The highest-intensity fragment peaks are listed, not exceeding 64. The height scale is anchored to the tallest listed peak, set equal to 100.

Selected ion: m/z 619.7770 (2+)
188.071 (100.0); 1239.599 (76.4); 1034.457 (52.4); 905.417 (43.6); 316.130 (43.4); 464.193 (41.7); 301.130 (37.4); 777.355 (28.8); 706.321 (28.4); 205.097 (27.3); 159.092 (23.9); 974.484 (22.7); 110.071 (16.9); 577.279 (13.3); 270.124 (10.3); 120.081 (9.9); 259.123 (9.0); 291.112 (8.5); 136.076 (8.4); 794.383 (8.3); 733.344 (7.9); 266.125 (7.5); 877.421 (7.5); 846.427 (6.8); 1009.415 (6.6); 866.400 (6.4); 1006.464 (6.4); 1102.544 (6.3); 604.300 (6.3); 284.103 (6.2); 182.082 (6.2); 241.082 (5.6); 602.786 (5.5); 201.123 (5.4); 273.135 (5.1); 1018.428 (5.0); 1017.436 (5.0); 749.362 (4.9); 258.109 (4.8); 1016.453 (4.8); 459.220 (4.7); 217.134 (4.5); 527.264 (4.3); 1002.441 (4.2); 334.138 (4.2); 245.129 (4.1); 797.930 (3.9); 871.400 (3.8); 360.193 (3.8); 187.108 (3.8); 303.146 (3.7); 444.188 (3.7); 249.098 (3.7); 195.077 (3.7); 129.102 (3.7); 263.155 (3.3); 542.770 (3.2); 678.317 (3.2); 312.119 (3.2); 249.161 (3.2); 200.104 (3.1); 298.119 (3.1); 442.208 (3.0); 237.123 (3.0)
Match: YHYLEAQEW (near certain)
Precursor mass error: -0.8 ppm
Cleavages seen: 7 of 8
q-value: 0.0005
Protein match: Intraflagellar transport protein 172 homolog (IFT172, Q9UG01)
Location: 1050-1058
Organism: Homo sapiens
Neutral mass: 1237.539 Da
Order not shown by the fragments: Y1-H2
Assignments: 110.07 (immonium H), 136.08 (immonium Y), 159.09 (immonium W), 200.10 (internal AQ), 205.10 (y1), 258.11 (internal QE), 273.14 (a2), 301.13 (b2), 316.13 (y2-18), 334.14 (y2), 444.19 (y3-18), 464.19 (b3), 577.28 (b4), 706.32 (b5), 749.36 (a6), 777.36 (b6), 877.42 (a7), 905.42 (b7), 1006.46 (a8), 1016.45 (b8-18), 1017.44 (b8-17), 1034.46 (b8)

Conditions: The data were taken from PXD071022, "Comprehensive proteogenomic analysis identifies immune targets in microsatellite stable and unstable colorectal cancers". Source organism: Homo sapiens. Peptides analyzed as is, no protease digest. Spectrometer: Orbitrap Ascend.